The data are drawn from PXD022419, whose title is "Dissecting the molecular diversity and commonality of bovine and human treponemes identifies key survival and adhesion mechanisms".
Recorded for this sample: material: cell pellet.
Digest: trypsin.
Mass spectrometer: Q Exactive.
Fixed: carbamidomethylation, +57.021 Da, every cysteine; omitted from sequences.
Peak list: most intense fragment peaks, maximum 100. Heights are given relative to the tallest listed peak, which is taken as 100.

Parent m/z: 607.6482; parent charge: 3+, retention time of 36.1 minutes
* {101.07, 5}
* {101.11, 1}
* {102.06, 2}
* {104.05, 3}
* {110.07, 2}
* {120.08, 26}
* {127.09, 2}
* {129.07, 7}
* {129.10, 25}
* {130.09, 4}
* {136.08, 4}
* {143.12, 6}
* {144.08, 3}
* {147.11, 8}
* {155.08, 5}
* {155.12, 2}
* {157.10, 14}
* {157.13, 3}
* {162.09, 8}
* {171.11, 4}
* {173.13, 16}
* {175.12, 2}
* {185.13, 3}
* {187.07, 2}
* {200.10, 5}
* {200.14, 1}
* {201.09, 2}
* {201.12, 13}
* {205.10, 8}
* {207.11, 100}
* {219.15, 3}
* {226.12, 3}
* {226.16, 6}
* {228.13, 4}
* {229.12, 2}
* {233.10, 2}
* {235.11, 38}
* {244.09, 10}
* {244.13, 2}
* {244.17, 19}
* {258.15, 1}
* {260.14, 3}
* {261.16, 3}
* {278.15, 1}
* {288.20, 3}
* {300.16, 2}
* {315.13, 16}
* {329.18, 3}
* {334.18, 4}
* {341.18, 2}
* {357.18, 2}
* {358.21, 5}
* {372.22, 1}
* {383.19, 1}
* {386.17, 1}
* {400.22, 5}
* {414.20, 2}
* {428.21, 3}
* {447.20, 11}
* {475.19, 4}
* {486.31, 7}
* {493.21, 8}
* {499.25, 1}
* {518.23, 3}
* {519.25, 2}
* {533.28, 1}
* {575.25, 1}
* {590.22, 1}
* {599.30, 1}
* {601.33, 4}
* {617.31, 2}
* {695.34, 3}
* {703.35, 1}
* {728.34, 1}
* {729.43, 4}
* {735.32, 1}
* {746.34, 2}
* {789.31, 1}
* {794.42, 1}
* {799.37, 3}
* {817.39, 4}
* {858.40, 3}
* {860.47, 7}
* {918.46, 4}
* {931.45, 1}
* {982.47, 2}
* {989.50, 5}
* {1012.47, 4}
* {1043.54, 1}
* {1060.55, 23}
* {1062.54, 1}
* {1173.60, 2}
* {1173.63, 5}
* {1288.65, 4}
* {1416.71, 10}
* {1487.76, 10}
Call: SFVAGADIAEMKDKNPK
Confidence: secure
Precursor error: +4.9 ppm; Matched intensity: 71%; Backbone bonds with an ion: 14 of 16; Protein: 3-hydroxybutyryl-CoA dehydratase (crt, A0A0B7GTK2); Protein positions: 59-75; Order taken from the database: S1-F2, G5-A6
What each peak is:
207.11  a2
235.11  b2
120.08  imm. F
129.10  y1-18
1060.55  y9
244.17  y2
315.13  internal AGAD
201.12  internal DI-28
244.09  internal GAD
1487.76  y14
1416.71  y13
147.11  y1
860.47  y7
486.31  y4
129.07  internal AG
226.16  y2-18
143.12  internal VA-28
989.50  y8
101.07  internal AG-28
1173.63  y10
200.10  internal AGA
358.21  y3
334.18  b3
1288.65  y11
171.11  internal VA
601.33  y5
228.13  internal VAG
729.43  y6
130.09  y1-17
185.13  internal IA
157.13  internal IA-28
104.05  imm. M
260.14  internal MK
357.18  internal GADI
341.18  y3-17
187.07  internal AD
229.12  internal DI
102.06  imm. E
201.09  internal AE
300.16  internal ADI
244.13  internal KD
372.22  internal KDK
533.28  b6
101.11  imm. K